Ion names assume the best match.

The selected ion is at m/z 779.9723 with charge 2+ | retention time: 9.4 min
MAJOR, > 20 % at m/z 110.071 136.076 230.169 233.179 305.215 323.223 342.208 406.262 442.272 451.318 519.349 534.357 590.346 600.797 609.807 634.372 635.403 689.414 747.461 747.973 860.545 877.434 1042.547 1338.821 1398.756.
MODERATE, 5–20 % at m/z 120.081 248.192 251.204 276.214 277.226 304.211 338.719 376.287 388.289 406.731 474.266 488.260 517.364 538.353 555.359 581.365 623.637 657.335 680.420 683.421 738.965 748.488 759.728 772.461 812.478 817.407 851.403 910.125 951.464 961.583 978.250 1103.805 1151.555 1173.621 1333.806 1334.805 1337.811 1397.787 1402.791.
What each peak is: intact tag 305.215 | b_1 406.262 | y_1 451.318 | b_2 519.349 | y_2-CH4SO 534.357 | b_3 634.372 | y_3-CH4SO 635.403 | b_4 747.461 | precursor-CH4SO^2 747.973 | y_4-CH4SO 748.488 | y_4 812.478 | b_5 860.545 | b_6 961.583
Likeliest peptide: [+304.2071]-TLDLLTM[+15.9949]K[+304.2071] 99%
Intensity explained: 37%
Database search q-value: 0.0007
Protein match: Septin-10 (SEPTIN10, Q9P0V9)
Residues: 188-195
Precursor neutral mass: 1557.930 Da

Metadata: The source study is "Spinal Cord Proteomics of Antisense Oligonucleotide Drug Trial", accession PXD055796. The sample is from Homo sapiens. Recorded for this sample: run type: fraction series; material: spinal cord tissue; extract: high-pH reversed-phase peptide fraction; fraction: 23. Proteolysis: trypsin. Measured on Orbitrap Astral (HCD).